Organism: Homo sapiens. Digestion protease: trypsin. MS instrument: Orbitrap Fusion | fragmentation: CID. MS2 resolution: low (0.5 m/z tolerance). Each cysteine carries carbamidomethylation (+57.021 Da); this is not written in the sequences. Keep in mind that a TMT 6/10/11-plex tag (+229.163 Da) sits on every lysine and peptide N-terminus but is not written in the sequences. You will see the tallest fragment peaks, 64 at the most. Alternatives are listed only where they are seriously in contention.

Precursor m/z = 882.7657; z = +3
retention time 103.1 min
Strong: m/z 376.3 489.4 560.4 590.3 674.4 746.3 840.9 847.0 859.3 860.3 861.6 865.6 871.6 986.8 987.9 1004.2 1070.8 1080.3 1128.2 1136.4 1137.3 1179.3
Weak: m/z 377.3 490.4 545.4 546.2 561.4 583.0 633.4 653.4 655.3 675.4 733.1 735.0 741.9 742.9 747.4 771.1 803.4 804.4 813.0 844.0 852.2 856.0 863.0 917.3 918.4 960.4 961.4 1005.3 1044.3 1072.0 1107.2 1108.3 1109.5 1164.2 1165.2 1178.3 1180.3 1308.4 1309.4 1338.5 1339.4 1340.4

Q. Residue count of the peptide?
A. 20 residues.

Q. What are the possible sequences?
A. GMSQLITM[+15.9949]ACGSCSNENALK
ID confidence: 0.99

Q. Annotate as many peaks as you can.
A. {"376.3": "y1", "489.4": "y2", "560.4": "y3", "674.4": "y4", "803.4": "y5", "917.3": "y6", "583.0": "y8++", "735.0": "y11++", "844.0": "y13++", "633.4": "b4", "746.3": "b5", "859.3": "b6", "960.4": "b7", "1338.5": "b10", "741.9": "b12++", "865.6": "b14++", "986.8": "b16++", "1136.4": "b19++", "813.0": "b13-H2O++", "377.3": "y1 iso1", "490.4": "y2 iso1", "561.4": "y3 iso1", "747.4": "b5 iso1", "804.4": "y5 iso1"}

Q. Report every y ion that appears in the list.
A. y1, y2, y3, y4, y5, y6, y8, y11 and y13.

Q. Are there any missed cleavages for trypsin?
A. There are none.